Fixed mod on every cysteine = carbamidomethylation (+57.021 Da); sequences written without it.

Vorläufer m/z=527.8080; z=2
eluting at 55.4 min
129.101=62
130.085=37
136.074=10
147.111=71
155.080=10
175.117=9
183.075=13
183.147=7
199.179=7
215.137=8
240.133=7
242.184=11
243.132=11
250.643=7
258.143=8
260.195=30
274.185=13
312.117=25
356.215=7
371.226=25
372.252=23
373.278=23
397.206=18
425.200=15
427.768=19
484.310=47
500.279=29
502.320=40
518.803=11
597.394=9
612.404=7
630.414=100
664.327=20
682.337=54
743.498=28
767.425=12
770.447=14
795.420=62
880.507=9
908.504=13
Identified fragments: 630.414 y5 | 147.111 y1 | 129.101 y1-H2O | 795.420 b7 | 682.337 b6 | 484.310 y4-H2O | 502.320 y4 | 130.085 y1-NH3 | 260.195 y2 | 743.498 y6 | 371.226 int(EIK) | 312.117 b3 | 372.252 y6++ | 373.278 y3 | 664.327 b6-H2O | 427.768 y7-H2O++ | 397.206 a4 | 425.200 b4 | 183.075 b2 | 908.504 b8 | 767.425 a7 | 242.184 y2-H2O | 243.132 int(EI) | 518.803 precursor-H2O++ | 155.080 a2 | 880.507 a8 | 215.137 int(EI-CO) | 258.143 int(KE) | 612.404 y5-H2O | 240.133 int(KE-H2O) | 356.215 int(ELL)
Possible peptides: {"[Glu->pyro-Glu]-EAEIKELLK": "medium"}

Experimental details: Proteins were digested with trypsin. The instrument was Orbitrap Fusion Lumos, and the fragmentation method was HCD.